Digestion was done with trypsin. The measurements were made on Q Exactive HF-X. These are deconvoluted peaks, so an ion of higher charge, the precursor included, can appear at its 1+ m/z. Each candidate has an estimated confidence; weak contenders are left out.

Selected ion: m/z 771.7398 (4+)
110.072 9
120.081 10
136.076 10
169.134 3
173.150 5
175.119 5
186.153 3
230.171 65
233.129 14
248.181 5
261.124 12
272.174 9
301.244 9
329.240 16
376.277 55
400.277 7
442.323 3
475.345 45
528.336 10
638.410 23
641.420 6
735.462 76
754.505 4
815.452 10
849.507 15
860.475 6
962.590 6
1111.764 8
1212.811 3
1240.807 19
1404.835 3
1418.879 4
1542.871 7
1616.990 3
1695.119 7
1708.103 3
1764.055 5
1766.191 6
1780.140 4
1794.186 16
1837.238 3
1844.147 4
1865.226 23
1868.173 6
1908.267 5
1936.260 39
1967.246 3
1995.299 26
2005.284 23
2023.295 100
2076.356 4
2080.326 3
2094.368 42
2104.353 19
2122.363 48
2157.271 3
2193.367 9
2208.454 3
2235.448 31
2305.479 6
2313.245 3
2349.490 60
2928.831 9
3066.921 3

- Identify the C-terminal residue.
  The residue is lysine (K).

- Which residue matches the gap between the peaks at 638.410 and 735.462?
  The two peaks differ by 97.052; this matches proline (P), residue mass 97.053.

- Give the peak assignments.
  136.076 [immonium Y]; 230.171 [whole tag]; 233.129 [internal PY-CO]; 261.124 [internal PY]; 301.244 [a_1]; 329.240 [b_1]; 376.277 [y_1]; 400.277 [b_2]; 475.345 [y_2]; 528.336 [b_3]; 638.410 [y_3]; 641.420 [b_4]; 735.462 [y_4]; 754.505 [b_5]; 849.507 [y_5]; 962.590 [y_6]; 1111.764 [b_6]; 1212.811 [a_7]; 1240.807 [b_7]; 1695.119 [b_9]; 1766.191 [a_10]; 1794.186 [b_10]; 1837.238 [a_11]; 1844.147 [y_13]; 1865.226 [b_11]; 1908.267 [a_12]; 1936.260 [b_12]; 1995.299 [a_13]; 2005.284 [b_13-H2O]; 2023.295 [b_13]; 2094.368 [a_14]; 2104.353 [b_14-H2O]; 2122.363 [b_14]; 2235.448 [b_15]; 2349.490 [b_16]

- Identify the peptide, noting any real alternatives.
  [TMT6plex]-VAQILK[TMT6plex]EPK[TMT6plex]VAASVLNPYVK[TMT6plex] - 0.99

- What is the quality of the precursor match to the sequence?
  Since the calculated m/z is 771.7396, the error works out to +0.2 ppm.

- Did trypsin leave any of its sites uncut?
  The sequence shows 2: after K6 and K9.